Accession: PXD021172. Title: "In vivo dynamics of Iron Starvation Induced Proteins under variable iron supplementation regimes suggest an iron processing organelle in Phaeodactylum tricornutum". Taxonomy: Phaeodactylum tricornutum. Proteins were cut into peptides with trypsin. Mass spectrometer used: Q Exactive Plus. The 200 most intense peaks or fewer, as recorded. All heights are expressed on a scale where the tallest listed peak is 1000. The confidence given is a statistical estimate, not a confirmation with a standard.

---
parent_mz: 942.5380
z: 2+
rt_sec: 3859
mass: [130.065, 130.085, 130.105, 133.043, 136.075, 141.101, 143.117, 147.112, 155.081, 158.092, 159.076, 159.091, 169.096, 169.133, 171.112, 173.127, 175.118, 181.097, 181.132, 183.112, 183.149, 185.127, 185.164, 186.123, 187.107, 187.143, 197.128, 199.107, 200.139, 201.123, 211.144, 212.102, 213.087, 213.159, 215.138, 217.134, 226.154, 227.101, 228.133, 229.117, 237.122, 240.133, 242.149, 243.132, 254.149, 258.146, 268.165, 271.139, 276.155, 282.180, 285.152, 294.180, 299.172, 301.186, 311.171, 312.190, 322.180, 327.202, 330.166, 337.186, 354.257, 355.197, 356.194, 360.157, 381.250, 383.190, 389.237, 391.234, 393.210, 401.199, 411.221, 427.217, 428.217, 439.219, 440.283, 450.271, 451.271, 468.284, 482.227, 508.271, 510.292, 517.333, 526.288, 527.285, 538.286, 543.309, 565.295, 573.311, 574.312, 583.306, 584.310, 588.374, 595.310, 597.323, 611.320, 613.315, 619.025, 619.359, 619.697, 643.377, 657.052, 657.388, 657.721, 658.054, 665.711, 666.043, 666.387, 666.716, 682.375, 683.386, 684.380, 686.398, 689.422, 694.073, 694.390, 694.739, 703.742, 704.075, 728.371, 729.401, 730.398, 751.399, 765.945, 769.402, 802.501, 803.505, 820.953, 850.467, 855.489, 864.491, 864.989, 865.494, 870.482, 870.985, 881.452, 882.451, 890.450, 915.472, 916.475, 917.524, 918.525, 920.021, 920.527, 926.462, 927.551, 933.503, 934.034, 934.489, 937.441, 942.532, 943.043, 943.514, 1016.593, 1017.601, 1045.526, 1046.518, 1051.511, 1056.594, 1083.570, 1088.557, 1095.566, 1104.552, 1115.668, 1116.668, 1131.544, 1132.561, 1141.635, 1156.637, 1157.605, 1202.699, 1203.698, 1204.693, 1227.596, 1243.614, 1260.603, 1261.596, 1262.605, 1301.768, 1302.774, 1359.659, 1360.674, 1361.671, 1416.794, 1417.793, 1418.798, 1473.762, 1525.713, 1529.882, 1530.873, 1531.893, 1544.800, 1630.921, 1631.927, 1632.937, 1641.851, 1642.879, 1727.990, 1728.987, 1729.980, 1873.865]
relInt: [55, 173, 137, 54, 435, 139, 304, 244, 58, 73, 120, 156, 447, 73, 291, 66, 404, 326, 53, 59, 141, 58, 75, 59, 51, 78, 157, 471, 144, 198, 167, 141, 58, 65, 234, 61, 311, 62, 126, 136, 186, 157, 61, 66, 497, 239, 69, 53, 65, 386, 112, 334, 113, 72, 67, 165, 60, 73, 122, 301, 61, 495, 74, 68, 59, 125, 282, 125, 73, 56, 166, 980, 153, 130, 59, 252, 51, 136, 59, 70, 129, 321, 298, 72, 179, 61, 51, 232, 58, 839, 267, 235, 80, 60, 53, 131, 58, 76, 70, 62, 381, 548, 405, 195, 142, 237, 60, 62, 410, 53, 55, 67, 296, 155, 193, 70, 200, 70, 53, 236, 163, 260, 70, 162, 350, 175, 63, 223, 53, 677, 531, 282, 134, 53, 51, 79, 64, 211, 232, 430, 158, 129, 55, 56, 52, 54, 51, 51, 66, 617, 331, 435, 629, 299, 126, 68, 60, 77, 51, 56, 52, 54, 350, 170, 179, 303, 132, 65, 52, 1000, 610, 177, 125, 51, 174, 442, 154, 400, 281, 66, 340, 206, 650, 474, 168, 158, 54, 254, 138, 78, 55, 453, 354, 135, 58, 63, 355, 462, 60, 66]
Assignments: 147.112 [y1] | 276.155 [y2] | 389.237 [y3] | 517.333 [y4] | 588.374 [y5] | 689.422 [y6] | 802.501 [y7] | 917.524 [y8] | 1016.593 [y9] | 1115.668 [y10] | 1202.699 [y11] | 1301.768 [y12] | 1416.794 [y13] | 1529.882 [y14] | 1630.921 [y15] | 1727.990 [y16] | 864.491 [y16++] | 254.149 [b2] | 355.197 [b3] | 468.284 [b4] | 583.306 [b5] | 682.375 [b6] | 769.402 [b7] | 130.085 [y1-NH3] | 258.146 [y2-H2O] | 855.489 [y16-H2O++] | 337.186 [b3-H2O] | 450.271 [b4-H2O] | 565.295 [b5-H2O] | 751.399 [b7-H2O] | 850.467 [b8-H2O] | 226.154 [a2] | 327.202 [a3] | 440.283 [a4] | 934.034 [p-NH3++] | 942.532 [p++] | 169.096 [VS-H2O internal] | 171.112 [PT-CO internal] | 181.097 [PT-H2O internal] | 187.107 [VS internal] | 187.143 [TI-CO internal] | 197.128 [TI-H2O internal] | 199.107 [PT internal] | 200.139 [AK internal] | 201.123 [ID-CO internal] | 215.138 [TI internal] | 229.117 [ID internal] | 243.132 [LE internal] | 294.180 [PTI-H2O internal] | 301.186 [TAK internal] | 312.190 [PTI internal] | 330.166 [TID internal] | 401.199 [DVSV internal] | 427.217 [PTID internal] | 526.288 [PTIDV internal] | 613.315 [PTIDVS internal] | 428.217 [PTID internal 13C] | 451.271 [b4-H2O 13C] | 584.310 [b5 13C] | 803.505 [y7 13C] | 864.989 [y16++ 13C] | 865.494 [y16++ 13C2] | 918.525 [y8 13C] | 1017.601 [y9 13C] | 1116.668 [y10 13C] | 1203.698 [y11 13C] | 1204.693 [y11 13C2] | 1302.774 [y12 13C] | 1417.793 [y13 13C] | 1418.798 [y13 13C2] | 1530.873 [y14 13C] | 1631.927 [y15 13C] | 1632.937 [y15 13C2] | 1728.987 [y16 13C] | 1729.980 [y16 13C2]
Shortlist:
* (+57.02)-VPTIDVSVVDLTAKLEK	80%
Measured neutral mass: 1883.061 Da